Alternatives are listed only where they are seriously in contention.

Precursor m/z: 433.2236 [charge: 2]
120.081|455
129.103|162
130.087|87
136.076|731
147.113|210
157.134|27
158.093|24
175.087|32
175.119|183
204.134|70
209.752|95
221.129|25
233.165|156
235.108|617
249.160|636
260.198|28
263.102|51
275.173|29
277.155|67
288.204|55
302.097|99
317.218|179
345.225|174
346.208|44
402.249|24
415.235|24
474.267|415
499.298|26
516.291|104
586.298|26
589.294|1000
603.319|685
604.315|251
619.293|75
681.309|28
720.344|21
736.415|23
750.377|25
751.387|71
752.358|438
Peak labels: y1 = 175.119, y2 = 288.204, y3 = 345.225, y4 = 474.267, y5 = 589.294, y6 = 752.358, b2 = 277.155, y1-17 = 158.093, a2 = 249.160, int DEG = 302.097, imm(Y) = 136.076
Peptide call: LYDEGIR - 0.99
Formula: C38H60N10O13
Monoisotopic mass: 864.4341 Da
Backbone bonds with an ion: 6 of 6
From protein: Fructosamine deglycase (BSQ49_12370, A0A3Q8CB36)
Position in protein: 30-36
Taxon: Liquorilactobacillus hordei
Neutral mass: 864.433 Da
Stretches of unproven order: none

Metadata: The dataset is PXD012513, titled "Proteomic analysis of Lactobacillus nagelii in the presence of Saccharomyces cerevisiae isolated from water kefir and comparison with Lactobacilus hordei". Conditions of this sample: organism: Liquorilactobacillus hordei; strain: TMW 1.1822; material: whole culture cells; treatment: none (single culture); time: 10 hour; medium: water kefir medium. Peptides were generated by digestion with trypsin. Spectra were acquired by HCD fragmentation; the instrument was Q Exactive HF.